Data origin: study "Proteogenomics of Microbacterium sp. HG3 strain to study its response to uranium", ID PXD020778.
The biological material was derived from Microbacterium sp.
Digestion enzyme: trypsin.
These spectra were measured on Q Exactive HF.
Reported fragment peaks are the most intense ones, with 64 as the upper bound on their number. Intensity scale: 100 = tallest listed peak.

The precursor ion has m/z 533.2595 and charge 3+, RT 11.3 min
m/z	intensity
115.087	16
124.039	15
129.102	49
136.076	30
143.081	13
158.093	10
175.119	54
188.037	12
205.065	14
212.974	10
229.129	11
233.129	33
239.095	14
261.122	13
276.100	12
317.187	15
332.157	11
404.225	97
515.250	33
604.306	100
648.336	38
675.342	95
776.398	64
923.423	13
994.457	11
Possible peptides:
1. KSTPYAAGM[+15.9949]AAESAAR | 90%
Modifications: oxidation on M9 | Molecular formula: C66H108N20O24S | Mass error: +0.0 ppm | Share of listed intensity explained: 84% | Bond coverage: 6 of 15
Fragment matches: 115.087 [internal AA-CO], 136.076 [immonium Y], 143.081 [internal AA], 158.093 [y1-NH3], 175.119 [y1], 205.065 [internal GM[+15.9949]], 229.129 [y2-NH3], 233.129 [internal PY-CO], 261.122 [internal PY], 276.100 [internal AGM[+15.9949]], 404.225 [y4], 515.250 [y5-H2O], 604.306 [y6], 648.336 [b6], 675.342 [y7], 776.398 [b8], 923.423 [b9], 994.457 [b10]